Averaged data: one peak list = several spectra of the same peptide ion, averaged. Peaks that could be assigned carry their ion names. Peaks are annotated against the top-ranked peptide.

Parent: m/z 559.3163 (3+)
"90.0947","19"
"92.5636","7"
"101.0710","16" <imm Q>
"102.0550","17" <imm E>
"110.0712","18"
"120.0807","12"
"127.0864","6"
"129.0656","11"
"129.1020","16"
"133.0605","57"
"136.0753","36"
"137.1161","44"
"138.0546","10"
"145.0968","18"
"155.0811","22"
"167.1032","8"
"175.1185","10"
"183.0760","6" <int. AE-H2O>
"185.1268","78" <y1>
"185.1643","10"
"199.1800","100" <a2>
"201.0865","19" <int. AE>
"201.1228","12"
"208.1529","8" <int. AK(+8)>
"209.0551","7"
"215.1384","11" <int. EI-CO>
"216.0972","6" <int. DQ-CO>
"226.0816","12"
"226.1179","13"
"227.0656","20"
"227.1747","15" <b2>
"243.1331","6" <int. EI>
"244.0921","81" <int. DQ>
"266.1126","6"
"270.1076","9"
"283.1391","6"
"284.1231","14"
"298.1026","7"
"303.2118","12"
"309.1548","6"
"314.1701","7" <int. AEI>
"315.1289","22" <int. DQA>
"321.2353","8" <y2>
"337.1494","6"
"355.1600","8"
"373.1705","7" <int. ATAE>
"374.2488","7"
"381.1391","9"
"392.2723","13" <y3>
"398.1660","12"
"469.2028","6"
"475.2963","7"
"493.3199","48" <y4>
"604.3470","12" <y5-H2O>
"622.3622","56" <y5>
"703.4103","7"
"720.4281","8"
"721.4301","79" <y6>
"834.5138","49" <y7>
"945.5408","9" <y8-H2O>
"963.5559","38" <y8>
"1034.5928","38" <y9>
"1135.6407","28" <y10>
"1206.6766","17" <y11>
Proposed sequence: LIDQATAEIVETAK(+8)R(+10), probability 0.99
Chemical formula: C59[13C]12H124N14[15N]6O25 | Monoisotopic mass: 1674.9271 Da | Share of listed intensity explained: 61% | Cleavages seen: 12 of 14 | Protein: Small ribosomal subunit protein uS10 (rpsJ, P0A7R5) | Residues the ladder does not order: D3-Q4

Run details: The material is from Escherichia coli. Fragmented using HCD.